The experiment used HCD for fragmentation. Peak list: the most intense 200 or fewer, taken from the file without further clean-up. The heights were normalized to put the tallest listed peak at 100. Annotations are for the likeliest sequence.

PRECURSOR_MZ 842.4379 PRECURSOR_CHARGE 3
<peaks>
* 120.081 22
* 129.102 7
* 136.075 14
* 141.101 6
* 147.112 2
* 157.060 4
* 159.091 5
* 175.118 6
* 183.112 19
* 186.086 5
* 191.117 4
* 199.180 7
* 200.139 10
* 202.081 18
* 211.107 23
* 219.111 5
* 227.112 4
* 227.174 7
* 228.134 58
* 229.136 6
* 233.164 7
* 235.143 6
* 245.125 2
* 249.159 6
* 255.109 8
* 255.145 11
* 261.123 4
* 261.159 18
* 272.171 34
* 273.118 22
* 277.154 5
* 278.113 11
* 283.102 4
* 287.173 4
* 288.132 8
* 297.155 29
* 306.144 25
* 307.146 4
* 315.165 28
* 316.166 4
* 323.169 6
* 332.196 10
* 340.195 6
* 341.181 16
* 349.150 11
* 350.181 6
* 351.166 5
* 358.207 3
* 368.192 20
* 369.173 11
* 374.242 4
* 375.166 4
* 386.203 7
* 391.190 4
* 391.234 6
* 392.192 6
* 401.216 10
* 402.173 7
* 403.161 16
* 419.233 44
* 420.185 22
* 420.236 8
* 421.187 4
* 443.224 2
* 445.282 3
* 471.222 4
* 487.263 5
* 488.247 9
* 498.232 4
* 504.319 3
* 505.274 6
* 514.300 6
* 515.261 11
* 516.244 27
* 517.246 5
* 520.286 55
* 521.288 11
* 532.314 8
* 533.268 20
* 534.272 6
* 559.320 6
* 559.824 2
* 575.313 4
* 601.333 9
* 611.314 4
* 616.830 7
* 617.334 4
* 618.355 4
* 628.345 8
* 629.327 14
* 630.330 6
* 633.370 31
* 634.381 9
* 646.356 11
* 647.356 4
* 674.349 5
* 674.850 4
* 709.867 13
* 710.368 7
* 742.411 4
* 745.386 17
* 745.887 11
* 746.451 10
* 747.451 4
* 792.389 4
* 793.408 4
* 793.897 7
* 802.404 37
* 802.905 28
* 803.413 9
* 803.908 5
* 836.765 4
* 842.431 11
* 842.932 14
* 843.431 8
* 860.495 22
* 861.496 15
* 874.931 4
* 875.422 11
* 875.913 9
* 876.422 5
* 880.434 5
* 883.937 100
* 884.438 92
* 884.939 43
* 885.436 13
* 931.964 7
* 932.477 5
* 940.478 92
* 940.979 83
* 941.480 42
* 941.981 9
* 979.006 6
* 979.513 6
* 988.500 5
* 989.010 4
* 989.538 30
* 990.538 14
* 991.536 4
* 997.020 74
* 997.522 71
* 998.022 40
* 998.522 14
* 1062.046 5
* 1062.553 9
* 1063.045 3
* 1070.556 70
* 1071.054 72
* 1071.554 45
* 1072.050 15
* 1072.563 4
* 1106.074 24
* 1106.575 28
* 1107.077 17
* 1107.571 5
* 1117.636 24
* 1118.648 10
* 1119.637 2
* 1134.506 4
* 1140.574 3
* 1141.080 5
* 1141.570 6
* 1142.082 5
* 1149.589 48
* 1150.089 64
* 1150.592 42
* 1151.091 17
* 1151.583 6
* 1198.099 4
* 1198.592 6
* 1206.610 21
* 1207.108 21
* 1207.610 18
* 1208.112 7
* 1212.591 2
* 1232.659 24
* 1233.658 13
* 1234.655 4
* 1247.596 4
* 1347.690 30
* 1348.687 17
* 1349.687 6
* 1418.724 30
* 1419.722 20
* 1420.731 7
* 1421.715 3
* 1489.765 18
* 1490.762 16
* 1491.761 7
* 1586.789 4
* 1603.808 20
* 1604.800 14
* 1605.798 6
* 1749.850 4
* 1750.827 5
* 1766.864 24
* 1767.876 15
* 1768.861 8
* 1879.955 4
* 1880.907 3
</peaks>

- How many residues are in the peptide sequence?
  The peptide has 22 residues.

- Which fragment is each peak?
  y1 (175.118); y2 (272.171); y4 (520.286); y5 (633.370); y6 (746.451); y7 (860.495); y8 (989.538); y9 (1117.636); y9++ (559.320); y10 (1232.659); y10++ (616.830); y11 (1347.690); y11++ (674.349); y12 (1418.724); y12++ (709.867); y13 (1489.765); y13++ (745.386); y14 (1603.808); y14++ (802.404); y15 (1766.864); y15++ (883.937); y16 (1879.955); y16++ (940.478); y17++ (997.020); y18++ (1070.556); y19++ (1106.074); y20++ (1149.589); y21++ (1206.610); b2 (228.134); b3 (315.165); b4 (386.203); b5 (533.268); b6 (646.356); y2-NH3 (255.145); y14-NH3 (1586.789); y14-H2O++ (793.408); y14-NH3++ (793.897); y15-NH3 (1749.850); y15-H2O++ (874.931); y15-NH3++ (875.422); y16-NH3++ (931.964); y17-NH3++ (988.500); y18-NH3++ (1062.046); y20-H2O++ (1140.574); y21-NH3++ (1198.099); b2-NH3 (211.107); b3-H2O (297.155); b4-H2O (368.192); b4-NH3 (369.173); b5-H2O (515.261); b5-NH3 (516.244); b6-H2O (628.345); b6-NH3 (629.327); b7-NH3 (742.411); a2 (200.139); a3 (287.173); a4 (358.207); a5 (505.274); a6 (618.355); parent-NH3+++ (836.765); parent+++ (842.431); int NA (186.086); int AF-CO (191.117); int LI-CO (199.180); int NS (202.081); int AF (219.111); int LI (227.174); int FL-CO (233.164); int IY-CO (249.159); int NSA-H2O (255.109); int FL (261.159); int NSA (273.118); int IY (277.154); int YN (278.113); int SAF-H2O (288.132); int SAF (306.144); int AFL (332.196); int YNA (349.150); int FLI (374.242); int NSAF (420.185); int AFLI (445.282); imm. F (120.081); imm. Y (136.075); b2 isotope (229.136); int SAF isotope (307.146); b3 isotope (316.166); int NSAF isotope (421.187); b5-NH3 isotope (517.246); y4 isotope (521.288); b5 isotope (534.272); y9++ isotope (559.824); y10++ isotope (617.334); b6-NH3 isotope (630.330); b6 isotope (647.356); y11++ isotope (674.850); y12++ isotope (710.368); y13++ isotope (745.887); y6 isotope (747.451); y14++ isotope (802.905); y14++ 2nd isotope (803.413); y14++ 3rd isotope (803.908); y7 isotope (861.496); y15++ isotope (884.438); y15++ 2nd isotope (884.939); y15++ 3rd isotope (885.436); y16++ isotope (940.979); y16++ 2nd isotope (941.480); y16++ 3rd isotope (941.981); y8 isotope (990.538); y8 2nd isotope (991.536); y17++ isotope (997.522); y17++ 2nd isotope (998.022); y17++ 3rd isotope (998.522); y18-NH3++ isotope (1062.553); y18-NH3++ 2nd isotope (1063.045); y18++ isotope (1071.054); y18++ 2nd isotope (1071.554); y18++ 3rd isotope (1072.050); y19++ isotope (1106.575); y19++ 2nd isotope (1107.077); y19++ 3rd isotope (1107.571); y9 isotope (1118.648); y20-H2O++ isotope (1141.080); y20++ isotope (1150.089); y20++ 2nd isotope (1150.592); y20++ 3rd isotope (1151.091); y21-NH3++ isotope (1198.592); y21++ isotope (1207.108); y21++ 2nd isotope (1207.610); y21++ 3rd isotope (1208.112); y10 isotope (1233.658); y10 2nd isotope (1234.655); y11 isotope (1348.687); y11 2nd isotope (1349.687); y12 isotope (1419.722); y12 2nd isotope (1420.731); y13 isotope (1490.762); y13 2nd isotope (1491.761); y14 isotope (1604.800); y14 2nd isotope (1605.798); y15 isotope (1767.876)

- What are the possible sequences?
  * INSAFLIYNAADDKENLITFPR, probability 0.99